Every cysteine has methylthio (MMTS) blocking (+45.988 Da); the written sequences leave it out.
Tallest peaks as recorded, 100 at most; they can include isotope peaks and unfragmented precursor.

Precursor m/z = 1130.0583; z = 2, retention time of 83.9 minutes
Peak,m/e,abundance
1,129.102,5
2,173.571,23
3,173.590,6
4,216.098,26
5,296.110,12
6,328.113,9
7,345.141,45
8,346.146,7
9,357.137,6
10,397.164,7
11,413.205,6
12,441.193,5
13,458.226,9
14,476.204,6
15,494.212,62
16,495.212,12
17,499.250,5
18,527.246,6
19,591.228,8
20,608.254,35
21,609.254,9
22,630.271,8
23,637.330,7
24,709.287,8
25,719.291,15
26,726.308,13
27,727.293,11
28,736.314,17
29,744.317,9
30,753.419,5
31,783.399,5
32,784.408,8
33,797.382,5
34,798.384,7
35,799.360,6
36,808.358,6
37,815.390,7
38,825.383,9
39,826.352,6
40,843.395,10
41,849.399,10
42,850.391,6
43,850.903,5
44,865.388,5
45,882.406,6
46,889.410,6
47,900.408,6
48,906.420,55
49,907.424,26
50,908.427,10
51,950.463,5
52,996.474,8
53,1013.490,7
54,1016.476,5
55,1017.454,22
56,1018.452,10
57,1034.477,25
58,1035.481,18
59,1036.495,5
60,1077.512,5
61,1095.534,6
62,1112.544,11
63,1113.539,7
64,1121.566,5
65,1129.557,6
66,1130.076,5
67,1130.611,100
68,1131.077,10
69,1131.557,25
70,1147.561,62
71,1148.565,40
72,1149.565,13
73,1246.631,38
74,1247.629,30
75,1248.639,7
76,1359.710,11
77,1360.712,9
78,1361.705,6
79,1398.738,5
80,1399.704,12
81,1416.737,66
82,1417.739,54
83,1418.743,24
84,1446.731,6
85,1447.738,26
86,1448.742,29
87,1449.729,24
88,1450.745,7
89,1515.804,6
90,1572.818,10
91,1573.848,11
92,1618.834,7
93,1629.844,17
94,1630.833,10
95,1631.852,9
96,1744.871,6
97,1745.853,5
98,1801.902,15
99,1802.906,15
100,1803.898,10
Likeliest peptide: TNELGDGGVGLVLQGLQNPTCK
Reliability: 99%
PTMs: only the fixed ones
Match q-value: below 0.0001
Source protein: Ribonuclease inhibitor (Rnh1, Q91VI7)
Species: Mus musculus
Observed mass: 2258.102 Da
Residues the ladder does not order: T1-N2, C21-K22
Fragment annotation:
ion	m/z
y1-H2O	129.102
b2	216.098
y2	296.110
b3-NH3	328.113
b3	345.141
b3 isotope	346.146
y3	397.164
b4-NH3	441.193
b4	458.226
y4-H2O	476.204
y4	494.212
y4 isotope	495.212
y5-NH3	591.228
y5	608.254
y5 isotope	609.254
b6	630.271
y6-NH3	719.291
b8-H2O	726.308
b8-NH3	727.293
y6	736.314
b8	744.317
a9	815.390
b9-H2O	825.383
b9-NH3	826.352
b9	843.395
y7	849.399
b10-H2O	882.406
b10	900.408
y8	906.420
y8 isotope	907.424
y8 2nd isotope	908.427
b11-NH3	996.474
b11	1013.490
y9-H2O	1016.476
y9-NH3	1017.454
y9-NH3 isotope	1018.452
y9	1034.477
y9 isotope	1035.481
b12-NH3	1095.534
y10	1147.561
y10 isotope	1148.565
y10 2nd isotope	1149.565
y11	1246.631
y11 isotope	1247.629
y11 2nd isotope	1248.639
y12	1359.710
y12 isotope	1360.712
y12 2nd isotope	1361.705
y13-H2O	1398.738
y13-NH3	1399.704
y13	1416.737
y13 isotope	1417.739
y13 2nd isotope	1418.743
y14	1515.804
y15	1572.818
y16	1629.844
y17	1744.871
y18	1801.902
y18 isotope	1802.906
y18 2nd isotope	1803.898

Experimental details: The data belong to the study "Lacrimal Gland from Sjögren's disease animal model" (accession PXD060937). Source species: Mus musculus. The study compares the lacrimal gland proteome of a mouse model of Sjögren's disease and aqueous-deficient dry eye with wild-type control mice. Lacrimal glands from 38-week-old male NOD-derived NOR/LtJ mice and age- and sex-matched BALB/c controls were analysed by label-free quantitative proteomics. Experimental condition: material: lacrimal gland; strain: NOR/LtJ (NOD-derived); health: Sjögren's disease model (dry eye); time: 38 weeks of age; extract: urea lysate, S-Trap tryptic digest. Digest: trypsin. Precursors were fragmented using HCD; instrument: Orbitrap Fusion ETD.